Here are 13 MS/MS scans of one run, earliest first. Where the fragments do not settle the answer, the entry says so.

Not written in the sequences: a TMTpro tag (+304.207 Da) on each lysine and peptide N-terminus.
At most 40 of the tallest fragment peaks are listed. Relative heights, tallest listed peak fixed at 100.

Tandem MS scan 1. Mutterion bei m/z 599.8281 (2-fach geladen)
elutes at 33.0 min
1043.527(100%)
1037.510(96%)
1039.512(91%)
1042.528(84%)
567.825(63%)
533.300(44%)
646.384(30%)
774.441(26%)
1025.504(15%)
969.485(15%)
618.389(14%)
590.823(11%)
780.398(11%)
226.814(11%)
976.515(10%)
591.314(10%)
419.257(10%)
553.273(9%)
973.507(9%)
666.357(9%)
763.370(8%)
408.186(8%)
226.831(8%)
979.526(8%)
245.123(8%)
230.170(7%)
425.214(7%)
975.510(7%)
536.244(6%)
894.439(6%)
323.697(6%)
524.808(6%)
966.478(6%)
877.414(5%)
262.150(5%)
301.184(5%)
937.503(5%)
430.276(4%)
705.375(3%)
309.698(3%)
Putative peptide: NNIQYSR
Confidence in the match: about even
Not ruled out: NNLQYSR, less likely
I/L variants: identical fragment masses.
Observed mass: 1197.642 Da
Peak identities for the leading candidate: 245.123 y2-NH3, 262.150 y2, 408.186 y3-NH3, 419.257 b1, 425.214 y3, 533.300 b2, 536.244 y4-NH3, 553.273 y4, 590.823 precursor-H2O++, 591.314 precursor-NH3++, 618.389 a3, 646.384 b3, 666.357 y5, 763.370 y6-NH3, 774.441 b4, 780.398 y6, 937.503 b5

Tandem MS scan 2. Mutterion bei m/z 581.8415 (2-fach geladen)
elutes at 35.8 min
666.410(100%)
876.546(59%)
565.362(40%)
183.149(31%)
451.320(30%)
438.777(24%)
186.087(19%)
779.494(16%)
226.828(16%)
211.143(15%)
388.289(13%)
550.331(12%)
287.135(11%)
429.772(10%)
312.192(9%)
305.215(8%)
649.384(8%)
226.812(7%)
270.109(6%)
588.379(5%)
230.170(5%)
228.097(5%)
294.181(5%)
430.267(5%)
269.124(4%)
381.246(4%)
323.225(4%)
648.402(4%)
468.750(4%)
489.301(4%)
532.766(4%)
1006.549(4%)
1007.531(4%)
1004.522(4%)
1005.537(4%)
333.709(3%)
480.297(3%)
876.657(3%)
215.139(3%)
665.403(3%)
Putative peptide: no peptide assigned
Observed mass: 1161.668 Da

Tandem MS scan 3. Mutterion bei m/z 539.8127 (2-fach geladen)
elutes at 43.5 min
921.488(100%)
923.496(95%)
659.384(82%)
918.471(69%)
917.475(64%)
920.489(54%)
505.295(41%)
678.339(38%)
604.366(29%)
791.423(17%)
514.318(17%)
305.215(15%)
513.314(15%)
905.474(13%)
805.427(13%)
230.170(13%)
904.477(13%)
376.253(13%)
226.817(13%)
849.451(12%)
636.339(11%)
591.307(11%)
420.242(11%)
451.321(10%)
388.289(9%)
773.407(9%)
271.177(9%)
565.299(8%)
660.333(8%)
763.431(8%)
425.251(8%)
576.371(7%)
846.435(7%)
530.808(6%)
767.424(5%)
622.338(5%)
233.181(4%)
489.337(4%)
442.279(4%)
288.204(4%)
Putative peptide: DGNSILR
Confidence in the match: about even
Not ruled out: none
Observed mass: 1077.611 Da
Peak identities: 271.177 y2-NH3, 288.204 y2, 305.215 whole tag, 420.242 b1, 530.808 precursor-H2O++, 591.307 b3, 659.384 y6, 660.333 b4-H2O, 678.339 b4, 763.431 a5, 773.407 b5-H2O, 791.423 b5

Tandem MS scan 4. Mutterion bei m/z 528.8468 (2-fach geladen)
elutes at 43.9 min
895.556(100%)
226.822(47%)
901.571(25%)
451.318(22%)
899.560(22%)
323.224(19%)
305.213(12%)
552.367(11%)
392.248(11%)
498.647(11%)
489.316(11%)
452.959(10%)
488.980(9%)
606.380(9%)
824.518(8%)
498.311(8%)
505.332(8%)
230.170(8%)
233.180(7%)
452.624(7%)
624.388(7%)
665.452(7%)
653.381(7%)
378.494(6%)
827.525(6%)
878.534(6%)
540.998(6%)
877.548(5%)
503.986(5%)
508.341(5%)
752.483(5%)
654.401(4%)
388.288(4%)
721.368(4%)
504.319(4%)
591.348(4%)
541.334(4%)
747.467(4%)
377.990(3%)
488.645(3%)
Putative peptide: unidentified
Observed mass: 1055.679 Da

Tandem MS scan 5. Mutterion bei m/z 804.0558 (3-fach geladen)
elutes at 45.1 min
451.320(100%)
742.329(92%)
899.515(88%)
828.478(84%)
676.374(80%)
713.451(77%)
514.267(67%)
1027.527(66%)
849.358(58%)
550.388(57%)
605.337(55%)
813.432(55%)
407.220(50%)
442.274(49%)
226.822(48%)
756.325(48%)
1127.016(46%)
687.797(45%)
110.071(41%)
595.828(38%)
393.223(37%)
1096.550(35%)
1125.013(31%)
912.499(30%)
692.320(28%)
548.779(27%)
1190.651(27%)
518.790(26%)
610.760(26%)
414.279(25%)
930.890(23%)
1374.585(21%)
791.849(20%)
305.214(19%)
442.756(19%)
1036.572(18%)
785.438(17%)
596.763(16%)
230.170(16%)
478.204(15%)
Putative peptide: unassigned
Observed mass: 2409.146 Da

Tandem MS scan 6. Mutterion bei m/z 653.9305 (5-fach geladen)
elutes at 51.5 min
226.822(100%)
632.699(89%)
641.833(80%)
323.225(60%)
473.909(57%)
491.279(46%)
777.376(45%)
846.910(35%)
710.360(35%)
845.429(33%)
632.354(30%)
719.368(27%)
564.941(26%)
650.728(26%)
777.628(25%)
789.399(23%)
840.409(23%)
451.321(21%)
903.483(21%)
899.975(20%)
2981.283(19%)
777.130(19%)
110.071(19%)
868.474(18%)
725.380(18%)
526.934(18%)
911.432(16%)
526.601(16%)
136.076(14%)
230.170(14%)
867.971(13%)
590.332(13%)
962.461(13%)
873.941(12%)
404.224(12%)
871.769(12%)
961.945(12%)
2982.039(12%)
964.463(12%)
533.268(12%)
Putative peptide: unknown
Observed mass: 3264.616 Da

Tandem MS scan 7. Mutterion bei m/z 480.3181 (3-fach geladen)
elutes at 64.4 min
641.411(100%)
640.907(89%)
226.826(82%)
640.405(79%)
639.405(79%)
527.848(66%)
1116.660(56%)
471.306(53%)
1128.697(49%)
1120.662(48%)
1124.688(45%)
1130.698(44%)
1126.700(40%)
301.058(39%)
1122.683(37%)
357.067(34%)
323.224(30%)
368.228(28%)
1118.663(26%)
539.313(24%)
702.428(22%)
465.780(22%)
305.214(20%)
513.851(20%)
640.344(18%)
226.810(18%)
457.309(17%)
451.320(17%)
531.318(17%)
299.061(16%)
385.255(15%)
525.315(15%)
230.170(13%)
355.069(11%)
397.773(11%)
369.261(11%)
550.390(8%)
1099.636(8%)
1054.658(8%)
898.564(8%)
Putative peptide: KGFLPIR
Confidence in the match: about even
Not ruled out: none
Observed mass: 1437.932 Da
Peak identities: 305.214 whole tag, 368.228 y3-NH3, 369.261 b1++, 385.255 y3, 397.773 b2++, 471.306 b3++, 527.848 b4++, 702.428 y6

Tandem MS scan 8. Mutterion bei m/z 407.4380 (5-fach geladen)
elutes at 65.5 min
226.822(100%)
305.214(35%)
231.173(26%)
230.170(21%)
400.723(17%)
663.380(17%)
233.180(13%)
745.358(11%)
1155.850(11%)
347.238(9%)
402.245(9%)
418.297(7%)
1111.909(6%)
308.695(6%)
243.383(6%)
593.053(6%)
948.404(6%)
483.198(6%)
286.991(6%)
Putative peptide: unassigned
Observed mass: 2032.154 Da

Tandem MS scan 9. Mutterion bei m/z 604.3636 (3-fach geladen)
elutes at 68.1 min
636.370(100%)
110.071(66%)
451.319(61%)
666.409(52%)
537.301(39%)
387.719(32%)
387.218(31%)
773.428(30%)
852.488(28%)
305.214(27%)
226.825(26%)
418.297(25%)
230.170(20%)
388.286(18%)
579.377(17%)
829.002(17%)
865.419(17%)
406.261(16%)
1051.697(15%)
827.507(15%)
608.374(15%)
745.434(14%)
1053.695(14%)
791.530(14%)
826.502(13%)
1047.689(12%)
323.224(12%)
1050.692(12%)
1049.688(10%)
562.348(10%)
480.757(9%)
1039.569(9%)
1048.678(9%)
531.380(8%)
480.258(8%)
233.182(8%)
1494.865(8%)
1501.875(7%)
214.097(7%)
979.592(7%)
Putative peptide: unassigned
Observed mass: 1810.069 Da

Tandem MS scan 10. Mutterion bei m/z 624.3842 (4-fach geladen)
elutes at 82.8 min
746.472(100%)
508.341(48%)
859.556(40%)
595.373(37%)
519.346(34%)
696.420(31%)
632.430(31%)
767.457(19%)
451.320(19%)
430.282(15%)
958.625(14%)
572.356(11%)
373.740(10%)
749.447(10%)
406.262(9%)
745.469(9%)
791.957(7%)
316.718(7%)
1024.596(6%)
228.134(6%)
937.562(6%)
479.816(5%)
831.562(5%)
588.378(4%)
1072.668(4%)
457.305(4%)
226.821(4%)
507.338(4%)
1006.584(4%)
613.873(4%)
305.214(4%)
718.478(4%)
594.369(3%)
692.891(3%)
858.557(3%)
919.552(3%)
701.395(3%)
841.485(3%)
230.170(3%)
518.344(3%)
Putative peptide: unidentified
Observed mass: 2493.508 Da
A peptide near this m/z would explain some peaks: TILNLVNAGNSASGLATSGK (4+), giving 451.320 y1, 508.341 y2, 519.346 b2, 595.373 y3, 632.430 b3, 696.420 y4, 746.472 b4, 767.457 y5, 859.556 b5, 937.562 y7, 958.625 b6, 1024.596 y8, 1072.668 b7

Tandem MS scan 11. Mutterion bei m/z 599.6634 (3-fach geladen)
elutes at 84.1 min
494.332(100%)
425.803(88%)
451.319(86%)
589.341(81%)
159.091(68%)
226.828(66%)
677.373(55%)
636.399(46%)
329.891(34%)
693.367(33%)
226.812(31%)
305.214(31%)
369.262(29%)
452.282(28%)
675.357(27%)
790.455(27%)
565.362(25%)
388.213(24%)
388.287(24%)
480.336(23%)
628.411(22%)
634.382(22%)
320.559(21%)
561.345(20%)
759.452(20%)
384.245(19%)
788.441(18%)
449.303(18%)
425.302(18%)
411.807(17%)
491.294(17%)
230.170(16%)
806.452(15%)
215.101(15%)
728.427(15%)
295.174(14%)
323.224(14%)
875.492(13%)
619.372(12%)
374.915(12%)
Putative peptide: FHWFFYNK
Confidence in the match: highly likely
Not ruled out: none
PTMs: only the fixed ones
Explained intensity: 32%
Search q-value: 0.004
Species: Bdellovibrio bacteriovorus
Observed mass: 1795.968 Da
Peak identities: 159.091 imm(W), 295.174 b2++, 305.214 whole tag, 388.213 b3++, 451.319 y1, 452.282 b1, 561.345 a2, 565.362 y2, 589.341 b2, 728.427 y3, 875.492 y4

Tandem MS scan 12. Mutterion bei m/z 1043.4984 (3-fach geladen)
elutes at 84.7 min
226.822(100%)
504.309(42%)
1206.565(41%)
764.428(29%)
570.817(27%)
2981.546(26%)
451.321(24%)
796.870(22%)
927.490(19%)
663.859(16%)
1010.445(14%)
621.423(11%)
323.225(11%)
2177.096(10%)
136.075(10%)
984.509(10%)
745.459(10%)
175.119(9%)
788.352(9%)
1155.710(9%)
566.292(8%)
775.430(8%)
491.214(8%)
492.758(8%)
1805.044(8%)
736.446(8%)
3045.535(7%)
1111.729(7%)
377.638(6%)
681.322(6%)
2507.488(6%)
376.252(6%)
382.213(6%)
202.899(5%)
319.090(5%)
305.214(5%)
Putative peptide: AQPYYGYDALDFDVPVGTNGDIYDR
Confidence in the match: highly likely
Not ruled out: none
PTMs: only the fixed ones
Explained intensity: 37%
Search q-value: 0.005
Species: Bdellovibrio bacteriovorus
Observed mass: 3127.473 Da
Peak identities: 136.075 imm(Y), 175.119 y1, 305.214 whole tag, 376.252 b1, 491.214 LDFD internal, 504.309 b2, 566.292 y4, 681.322 y5, 764.428 b4, 927.490 b5, 984.509 b6, 1010.445 y9, 1206.565 y11

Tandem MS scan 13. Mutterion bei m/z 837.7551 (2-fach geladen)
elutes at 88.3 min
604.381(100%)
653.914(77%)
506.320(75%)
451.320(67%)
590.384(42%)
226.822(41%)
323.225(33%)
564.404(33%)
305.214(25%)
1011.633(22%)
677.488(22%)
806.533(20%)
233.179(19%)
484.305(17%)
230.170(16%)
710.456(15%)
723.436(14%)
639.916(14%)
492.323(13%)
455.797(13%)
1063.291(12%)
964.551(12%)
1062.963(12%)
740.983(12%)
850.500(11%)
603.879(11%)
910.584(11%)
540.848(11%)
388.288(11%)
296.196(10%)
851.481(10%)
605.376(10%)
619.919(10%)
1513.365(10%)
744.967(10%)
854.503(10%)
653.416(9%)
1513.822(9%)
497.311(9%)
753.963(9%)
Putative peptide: no confident match
Observed mass: 1673.496 Da

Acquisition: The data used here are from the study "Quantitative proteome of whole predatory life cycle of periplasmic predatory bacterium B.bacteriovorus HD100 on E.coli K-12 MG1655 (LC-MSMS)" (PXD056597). The material is from Bdellovibrio bacteriovorus HD100. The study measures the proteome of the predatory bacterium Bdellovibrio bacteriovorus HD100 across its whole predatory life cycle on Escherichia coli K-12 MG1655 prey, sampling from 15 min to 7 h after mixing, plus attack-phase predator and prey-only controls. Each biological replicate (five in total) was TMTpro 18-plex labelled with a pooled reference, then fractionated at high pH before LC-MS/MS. Experimental condition: strain: HD100 and K-12 MG1655; material: cell pellet; genotype: wild type; medium: Ca/HEPES buffer. The peptides result from digestion with trypsin. MS used: Orbitrap Fusion Lumos.